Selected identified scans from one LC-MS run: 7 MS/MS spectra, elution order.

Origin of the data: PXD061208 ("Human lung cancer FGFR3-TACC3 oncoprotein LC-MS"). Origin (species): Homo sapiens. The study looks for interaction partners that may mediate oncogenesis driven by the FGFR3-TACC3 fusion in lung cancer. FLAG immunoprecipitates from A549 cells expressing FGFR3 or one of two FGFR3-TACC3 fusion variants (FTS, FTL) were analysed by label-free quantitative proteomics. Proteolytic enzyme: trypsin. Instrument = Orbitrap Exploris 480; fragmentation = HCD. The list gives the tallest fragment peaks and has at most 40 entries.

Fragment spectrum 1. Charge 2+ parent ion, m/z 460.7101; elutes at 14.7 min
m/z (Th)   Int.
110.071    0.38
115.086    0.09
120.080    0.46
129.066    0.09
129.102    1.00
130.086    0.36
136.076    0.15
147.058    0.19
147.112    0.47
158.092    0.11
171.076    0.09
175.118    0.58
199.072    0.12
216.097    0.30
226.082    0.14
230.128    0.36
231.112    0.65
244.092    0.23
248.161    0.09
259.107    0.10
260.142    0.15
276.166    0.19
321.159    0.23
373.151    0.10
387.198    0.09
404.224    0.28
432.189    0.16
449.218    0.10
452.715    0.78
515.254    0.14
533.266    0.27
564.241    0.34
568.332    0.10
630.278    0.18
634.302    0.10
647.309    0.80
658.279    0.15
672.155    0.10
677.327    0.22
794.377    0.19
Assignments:
129.102,y1-H2O
130.086,y1-NH3
147.112,y1
216.097,a2
226.082,b2-H2O
244.092,b2
321.159,y2
432.189,y3-NH3
449.218,y3
564.241,y4
677.327,y5
Candidate peptides:
1) NELDQC[+71.0371]K: 0.90
From protein: Kinesin-like protein KIF11 (KIF11, P52732)
Taxon: Homo sapiens

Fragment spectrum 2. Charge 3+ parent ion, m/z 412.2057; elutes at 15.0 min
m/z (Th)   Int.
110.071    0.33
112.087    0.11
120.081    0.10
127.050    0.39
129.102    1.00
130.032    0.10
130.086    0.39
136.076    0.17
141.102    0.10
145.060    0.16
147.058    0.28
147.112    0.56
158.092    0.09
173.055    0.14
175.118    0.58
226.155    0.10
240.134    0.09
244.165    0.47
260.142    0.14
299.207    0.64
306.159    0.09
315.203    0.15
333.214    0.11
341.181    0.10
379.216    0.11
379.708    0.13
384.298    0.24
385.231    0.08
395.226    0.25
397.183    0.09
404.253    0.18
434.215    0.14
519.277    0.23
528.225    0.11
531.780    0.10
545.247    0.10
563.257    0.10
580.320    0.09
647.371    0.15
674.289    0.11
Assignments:
129.102,y1-H2O
130.086,y1-NH3
145.060,a2
147.112,y1
173.055,b2
260.142,y5^2+
315.203,y3-H2O
333.214,y3
379.216,y7-H2O^2+
379.708,y7-NH3^2+
519.277,y5
531.780,y9^2+
647.371,y6
Candidate peptides:
1) GDC[+71.0371]LQKGESVK: 0.90
From protein: Cold shock domain-containing protein E1 (CSDE1, O75534)
Taxon: Homo sapiens

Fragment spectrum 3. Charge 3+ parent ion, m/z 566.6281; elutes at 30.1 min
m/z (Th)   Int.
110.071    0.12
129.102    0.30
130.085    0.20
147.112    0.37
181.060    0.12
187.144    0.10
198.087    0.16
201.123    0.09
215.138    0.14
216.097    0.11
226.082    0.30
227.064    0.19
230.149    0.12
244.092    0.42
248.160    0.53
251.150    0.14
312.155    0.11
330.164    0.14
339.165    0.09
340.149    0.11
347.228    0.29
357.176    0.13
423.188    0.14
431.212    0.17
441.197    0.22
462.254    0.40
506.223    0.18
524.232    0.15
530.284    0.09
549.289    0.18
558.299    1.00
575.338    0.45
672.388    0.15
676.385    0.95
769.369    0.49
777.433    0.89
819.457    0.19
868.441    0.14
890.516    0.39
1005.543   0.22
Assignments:
110.071,imm(H)
251.150,b2
431.212,b7-H2O^2+
672.388,y5
819.457,y6
Candidate peptides:
1) LHEENKQFLC[+71.0371]IPR: 0.90
From protein: Large subunit GTPase 1 homolog (LSG1, Q9H089)
Taxon: Homo sapiens
Further peaks fit a co-eluting peptide: QDLTTLDVTK/2 at m/z 567.30, with y1 147.112, b2 244.092, y2 248.160, y3 347.228, b3 357.176, y4 462.254, y5 575.338, y6 676.385, y7 777.433, y8 890.516, y9 1005.543

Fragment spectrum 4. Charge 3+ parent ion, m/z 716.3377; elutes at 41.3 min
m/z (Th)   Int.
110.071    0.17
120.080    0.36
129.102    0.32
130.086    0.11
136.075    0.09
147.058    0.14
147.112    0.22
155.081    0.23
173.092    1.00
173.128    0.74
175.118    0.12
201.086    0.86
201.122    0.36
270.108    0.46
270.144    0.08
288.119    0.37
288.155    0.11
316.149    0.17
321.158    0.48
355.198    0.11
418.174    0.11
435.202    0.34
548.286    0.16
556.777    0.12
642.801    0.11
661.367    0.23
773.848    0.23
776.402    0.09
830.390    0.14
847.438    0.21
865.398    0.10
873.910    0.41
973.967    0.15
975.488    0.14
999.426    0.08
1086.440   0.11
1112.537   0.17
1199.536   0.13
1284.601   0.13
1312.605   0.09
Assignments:
110.071,imm(H)
120.080,imm(F)
129.102,y1-H2O
130.086,y1-NH3
147.112,y1
173.092,a2
173.128,internal SI-CO
201.086,b2
201.122,internal SI
270.108,b3-H2O
270.144,internal SIS-H2O
288.119,b3
288.155,internal SIS
316.149,internal SLD
321.158,y2
418.174,y3-NH3
435.202,y3
548.286,y4
556.777,y9^2+
642.801,y11^2+
661.367,y5
773.848,y13^2+
776.402,y6
830.390,y14^2+
847.438,y7
865.398,y15-NH3^2+
873.910,y15^2+
973.967,y17^2+
975.488,y8
1112.537,y9
1284.601,y11
Candidate peptides:
1) AESISLDFGDHQADLLNC[+71.0371]K: 0.90
From protein: Probable JmjC domain-containing histone demethylation protein 2C (JMJD1C, Q15652)
Taxon: Homo sapiens

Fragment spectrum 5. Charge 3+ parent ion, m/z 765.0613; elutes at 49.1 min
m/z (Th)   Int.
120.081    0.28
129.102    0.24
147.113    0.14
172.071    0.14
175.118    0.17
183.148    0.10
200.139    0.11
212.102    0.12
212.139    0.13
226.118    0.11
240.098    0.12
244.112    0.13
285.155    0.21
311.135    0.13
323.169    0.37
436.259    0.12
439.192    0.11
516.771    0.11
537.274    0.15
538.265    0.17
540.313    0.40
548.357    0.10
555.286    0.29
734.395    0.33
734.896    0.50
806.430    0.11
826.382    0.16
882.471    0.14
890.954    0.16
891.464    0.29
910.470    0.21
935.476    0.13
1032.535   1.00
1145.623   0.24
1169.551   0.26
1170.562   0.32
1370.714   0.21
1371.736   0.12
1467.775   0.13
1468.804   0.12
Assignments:
120.081,imm(F)
175.118,y1
226.118,internal PQ
240.098,b2-NH3
311.135,b3-NH3
323.169,internal PPQ
439.192,b4-NH3
516.771,y8^2+
537.274,b5-H2O
538.265,b5-NH3
548.357,y4
555.286,b5
734.395,y12^2+
734.896,y12^2+ 13C
806.430,y6
826.382,b7
910.470,y15-H2O^2+
935.476,y7
1032.535,y8
1145.623,y9
1370.714,y11
1467.775,y12
Candidate peptides:
1) QQAQVPC[+71.0371]PPQLPEEELFLR: 0.90
From protein: Separin (ESPL1, Q14674)
Taxon: Homo sapiens

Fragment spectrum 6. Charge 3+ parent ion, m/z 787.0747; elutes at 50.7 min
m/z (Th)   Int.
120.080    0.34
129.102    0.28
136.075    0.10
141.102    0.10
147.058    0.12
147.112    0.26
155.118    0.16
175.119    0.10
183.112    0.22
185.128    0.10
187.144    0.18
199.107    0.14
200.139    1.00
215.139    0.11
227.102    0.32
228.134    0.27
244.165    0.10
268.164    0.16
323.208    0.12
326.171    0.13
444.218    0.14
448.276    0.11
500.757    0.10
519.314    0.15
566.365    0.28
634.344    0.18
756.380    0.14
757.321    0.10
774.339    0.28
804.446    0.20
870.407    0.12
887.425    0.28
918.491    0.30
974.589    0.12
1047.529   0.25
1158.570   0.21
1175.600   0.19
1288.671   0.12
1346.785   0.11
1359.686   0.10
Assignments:
129.102,y1-H2O
147.112,y1
185.128,internal AL
200.139,a2
228.134,b2
448.276,y4
519.314,y5
634.344,y6
757.321,b7-NH3
774.339,b7
804.446,y8
870.407,b8-NH3
887.425,b8
918.491,y9
1047.529,y10
1158.570,y11-NH3
1175.600,y11
1288.671,y12
Candidate peptides:
1) NLC[+71.0371]TEAALLALQENGLDATTVK: 0.90
From protein: ATPase family gene 2 protein homolog B (AFG2B, Q9BVQ7)
Taxon: Homo sapiens

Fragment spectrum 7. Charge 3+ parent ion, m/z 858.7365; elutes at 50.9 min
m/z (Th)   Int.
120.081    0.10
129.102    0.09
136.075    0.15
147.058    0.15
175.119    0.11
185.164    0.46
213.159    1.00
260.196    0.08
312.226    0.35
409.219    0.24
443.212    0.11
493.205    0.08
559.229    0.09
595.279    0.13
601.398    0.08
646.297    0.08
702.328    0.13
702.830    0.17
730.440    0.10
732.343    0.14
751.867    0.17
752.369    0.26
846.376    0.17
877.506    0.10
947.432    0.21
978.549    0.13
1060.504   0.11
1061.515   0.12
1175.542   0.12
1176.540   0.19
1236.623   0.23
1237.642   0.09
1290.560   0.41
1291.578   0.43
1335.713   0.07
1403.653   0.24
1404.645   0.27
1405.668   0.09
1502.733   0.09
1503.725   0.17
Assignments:
120.081,imm(F)
129.102,y1-H2O
136.075,imm(Y)
260.196,y2
493.205,b4
601.398,y5
730.440,y6
877.506,y7
978.549,y8
1236.623,y10
1335.713,y11
Candidate peptides:
1) QNYSSKNENC[+71.0371]VEETFEDLLLK: 0.90
From protein: Zinc finger C3H1 domain-containing protein (ZFC3H1, O60293)
Taxon: Homo sapiens